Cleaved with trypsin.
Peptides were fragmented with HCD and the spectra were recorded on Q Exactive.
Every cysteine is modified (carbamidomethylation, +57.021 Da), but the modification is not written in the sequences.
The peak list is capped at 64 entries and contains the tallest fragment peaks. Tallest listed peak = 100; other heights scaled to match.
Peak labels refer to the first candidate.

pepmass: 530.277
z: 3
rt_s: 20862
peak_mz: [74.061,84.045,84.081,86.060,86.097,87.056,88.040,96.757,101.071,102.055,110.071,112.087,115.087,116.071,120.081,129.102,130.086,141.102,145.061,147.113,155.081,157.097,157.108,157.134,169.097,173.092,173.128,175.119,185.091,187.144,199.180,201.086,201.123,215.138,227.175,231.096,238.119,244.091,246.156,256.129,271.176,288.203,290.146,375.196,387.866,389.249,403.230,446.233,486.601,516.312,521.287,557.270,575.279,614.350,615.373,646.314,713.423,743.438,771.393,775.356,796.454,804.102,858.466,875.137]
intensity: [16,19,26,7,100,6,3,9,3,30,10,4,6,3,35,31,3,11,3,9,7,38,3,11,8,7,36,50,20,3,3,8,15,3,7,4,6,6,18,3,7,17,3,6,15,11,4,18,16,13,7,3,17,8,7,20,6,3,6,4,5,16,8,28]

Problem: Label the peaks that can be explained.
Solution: 175.12 y1 +R, 246.16 y2 +A, 375.20 y3 +E, 446.23 y4 +A, 575.28 y5 +E, 646.31 y6 +A, 775.36 y7 +E, 145.06 b2 +SG, 614.35 b6, 713.42 b7 +V, 157.11 y1-H2O, 557.27 y5-H2O, 796.45 b8-H2O, 74.06 imm. T, 84.05 imm. E-H2O, 84.08 imm. K-NH3, 86.10 imm. L/I, 88.04 imm. D, 102.06 imm. E, 112.09 imm. R-NH3

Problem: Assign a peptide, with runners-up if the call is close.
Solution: {"SGIKIDVTEAEAEAR": 0.99}

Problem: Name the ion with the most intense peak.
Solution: m/z 86.097: imm. L/I, the immonium ion of leucine or isoleucine.

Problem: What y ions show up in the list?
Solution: y1, y2, y3, y4, y5, y6 and y7.

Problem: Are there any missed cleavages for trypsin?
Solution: 1 found, after K4.